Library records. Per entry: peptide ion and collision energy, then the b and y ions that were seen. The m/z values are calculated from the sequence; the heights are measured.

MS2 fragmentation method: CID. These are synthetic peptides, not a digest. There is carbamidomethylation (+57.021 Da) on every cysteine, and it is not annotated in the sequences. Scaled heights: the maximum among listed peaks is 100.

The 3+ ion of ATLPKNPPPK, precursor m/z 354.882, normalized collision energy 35
147.113 1 y1
171.113 1 y3 2+
173.092 19 b2
219.639 18 y4 2+
244.166 1 y2
256.166 1 b5 2+
276.661 5 y5 2+
286.176 2 b3
313.187 2 b6 2+
340.708 5 y6 2+
341.218 7 y3
361.713 1 b7 2+
383.229 1 b4
389.235 70 y7 2+
410.240 1 b8 2+
438.271 10 y4
445.777 100 y8 2+
458.766 2 b9 2+
496.300 13 y9 2+
511.324 3 b5
552.314 1 y5
625.367 6 b6
680.409 1 y6
722.420 1 b7
777.462 1 y7

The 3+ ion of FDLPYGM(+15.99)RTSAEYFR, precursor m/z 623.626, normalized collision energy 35
175.119 1 y1
243.129 1 y3 2+
263.103 4 b2
322.187 1 y2
343.169 1 y5 2+
376.187 5 b3
437.209 1 y7 2+
473.239 1 b4
485.251 1 y3
498.734 14 b8 2+
515.259 1 y8 2+
549.258 1 b9 2+
588.777 1 y9 2+
592.774 1 b10 2+
614.293 8 y4
617.288 4 y10 2+
628.292 1 b11 2+
636.303 1 b5
685.330 2 y5
692.814 1 b12 2+
693.324 1 b6
698.819 11 y11 2+
747.346 100 y12 2+
772.362 2 y6
774.345 1 b13 2+
803.888 20 y13 2+
840.360 1 b7
847.880 1 b14 2+
861.401 4 y14 2+
873.410 1 y7
996.461 1 b8
1029.511 1 y8
1097.508 1 b9
1255.578 1 b11

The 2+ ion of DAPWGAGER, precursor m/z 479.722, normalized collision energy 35
175.119 1 y1
187.071 1 b2
245.124 1 y5 2+
284.124 1 b3
304.162 1 y2
338.164 1 y6 2+
361.183 3 y3
386.690 100 y7 2+
422.209 1 y8 2+
432.220 2 y4
470.203 7 b4
489.242 5 y5
527.225 1 b5
598.262 2 b6
655.283 1 b7
675.321 2 y6
772.374 5 y7
784.326 1 b8
843.411 1 y8

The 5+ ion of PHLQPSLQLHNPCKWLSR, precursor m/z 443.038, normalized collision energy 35
174.605 1 b3 2+
175.119 3 y1
188.121 1 y3 2+
230.475 7 y5 3+
235.119 31 b2
238.634 50 b4 2+
262.151 2 y2
281.161 7 y4 2+
287.161 4 b5 2+
330.677 19 b6 2+
345.208 1 y5 2+
348.203 7 b3
354.183 3 y8 3+
375.235 6 y3
384.549 2 b10 3+
387.219 4 b7 2+
399.870 3 y9 3+
422.563 5 b11 3+
425.224 10 y6 2+
437.564 3 y10 3+
451.248 3 b8 2+
454.914 2 b12 3+
476.262 26 b4
480.251 31 y11 3+
507.790 2 b9 2+
508.258 1 b13 3+
530.771 6 y8 2+
546.956 19 y13 3+
561.314 5 y4
573.314 24 b5
579.307 100 y14 3+
599.301 4 y9 2+
612.982 1 b15 3+
621.993 1 y15 3+
633.341 1 b11 2+
655.843 5 y10 2+
660.346 1 b6
679.688 1 b17 3+
681.867 1 b12 2+
689.409 1 y5
705.374 1 y17 3+
719.872 1 y11 2+
761.883 2 b13 2+
773.430 1 b7
776.414 1 y12 2+
825.930 5 b14 2+
849.440 1 y6
946.493 1 y7
1014.573 1 b9
1060.536 1 y8

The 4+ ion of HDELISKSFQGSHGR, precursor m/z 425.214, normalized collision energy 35
127.050 1 b2 2+
175.119 3 y1
185.103 15 y3 2+
191.572 1 b3 2+
214.442 1 y6 3+
228.619 3 y4 2+
232.140 18 y2
248.114 3 b4 2+
253.093 14 b2
257.130 4 y5 2+
263.465 1 y7 3+
275.148 1 b7 3+
292.475 1 y8 3+
304.159 3 b8 3+
304.656 5 b5 2+
321.159 5 y6 2+
335.174 6 y9 3+
348.172 6 b6 2+
353.182 2 b9 3+
364.184 40 y10 3+
369.199 37 y3
382.136 18 b3
394.694 11 y7 2+
395.868 8 b10 3+
401.879 10 y11 3+
412.219 8 b7 2+
414.875 19 b11 3+
438.210 50 y8 2+
439.574 14 y12 3+
443.886 2 b12 3+
456.231 15 y4
482.588 2 y13 3+
489.572 12 b13 3+
495.220 19 b4
502.257 27 y9 2+
508.579 5 b14 3+
513.253 45 y5
520.930 9 y14 3+
545.773 100 y10 2+
602.315 22 y11 2+
608.304 45 b5
621.809 15 b11 2+
641.311 12 y6
658.857 9 y12 2+
665.325 3 b12 2+
695.336 14 b6
723.378 1 y13 2+
780.892 1 y14 2+
788.380 3 y7
823.431 2 b7
875.412 6 y8
1003.507 1 y9

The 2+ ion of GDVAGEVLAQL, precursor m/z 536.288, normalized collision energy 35
173.056 1 b2
260.160 45 y2
272.124 9 b3
331.198 25 y3
343.161 12 b4
400.183 6 b5
444.282 54 y4
529.225 98 b6
543.350 86 y5
628.294 72 b7
672.393 4 y6
729.414 23 y7
741.378 30 b8
800.451 14 y8
812.415 100 b9
899.520 1 y9
940.473 61 b10
1014.547 1 y10

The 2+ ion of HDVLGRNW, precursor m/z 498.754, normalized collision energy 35
205.097 10 y1
233.126 1 b4 2+
253.093 76 b2
319.140 4 y2
323.177 2 y5 2+
339.688 5 b6 2+
352.162 28 b3
396.709 22 b7 2+
430.225 1 y7 2+
465.246 20 b4
475.241 17 y3
522.267 3 b5
532.263 46 y4
645.347 73 y5
678.368 6 b6
744.415 100 y6
792.411 10 b7
859.442 62 y7

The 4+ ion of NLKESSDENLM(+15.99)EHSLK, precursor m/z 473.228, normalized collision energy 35
147.113 1 y1
205.115 1 y5 3+
228.134 6 b2
242.648 1 y4 2+
243.140 1 b4 2+
254.127 1 y6 3+
260.197 1 y2
291.821 1 y7 3+
330.172 6 b6 2+
347.229 1 y3
356.229 1 b3
372.850 4 y9 3+
380.687 7 y6 2+
387.685 7 b7 2+
411.192 14 y10 3+
437.229 15 y7 2+
440.203 11 y11 3+
452.206 8 b8 2+
469.214 1 y12 3+
484.288 1 y4
485.272 2 b4
494.250 32 y8 2+
509.228 3 b9 2+
512.228 2 y13 3+
515.228 2 b13 3+
544.239 1 b14 3+
554.926 100 y14 3+
558.771 24 y9 2+
565.770 3 b10 2+
572.304 4 b5
581.933 3 b15 3+
592.621 24 y15 3+
613.330 3 y5
616.285 42 y10 2+
639.288 1 b11 2+
659.336 11 b6
659.801 11 y11 2+
703.317 4 y12 2+
703.809 4 b12 2+
760.366 2 y6
767.838 4 y13 2+
772.338 1 b13 2+
774.363 3 b7
815.854 1 b14 2+
872.396 1 b15 2+
888.428 1 y15 2+
903.405 1 b8
1017.448 1 b9
1116.535 1 y9

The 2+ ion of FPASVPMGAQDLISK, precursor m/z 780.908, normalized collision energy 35
234.145 1 y2
245.128 1 b2
316.166 5 b3
347.229 1 y3
403.198 2 b4
416.232 1 y8 2+
460.313 2 y4
502.266 14 b5
530.279 3 y10 2+
575.340 1 y5
579.813 1 y11 2+
599.319 1 b6
623.329 1 y12 2+
658.848 1 y13 2+
703.398 1 y6
707.374 7 y14 2+
730.359 1 b7
774.436 1 y7
787.381 1 b8
831.457 4 y8
858.418 1 b9
962.498 2 y9
986.476 1 b10
1059.550 100 y10
1101.503 3 b11
1158.619 4 y11
1214.587 1 b12
1245.651 4 y12
1316.688 3 y13
1327.672 2 b13
1413.741 1 y14
1414.703 1 b14

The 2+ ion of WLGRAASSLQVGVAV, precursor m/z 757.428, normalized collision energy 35
288.192 1 y3
300.171 3 b2
345.213 9 y4
357.192 2 b3
415.219 1 b8 2+
444.282 8 y5
513.293 8 b4
535.791 6 b10 2+
572.340 15 y6
579.336 3 y12 2+
584.330 12 b5
585.325 14 b11 2+
613.836 37 b12 2+
655.367 20 b6
663.370 100 b13 2+
664.388 77 y14 2+
685.424 9 y7
698.888 84 b14 2+
742.399 14 b7
772.456 2 y8
829.432 6 b8
859.488 8 y9
930.525 5 y10
942.516 29 b9
1001.563 3 y11
1070.574 26 b10
1157.664 1 y12
1169.643 27 b11
1214.685 6 y13
1226.664 7 b12
1325.732 5 b13
1327.769 1 y14
1396.770 1 b14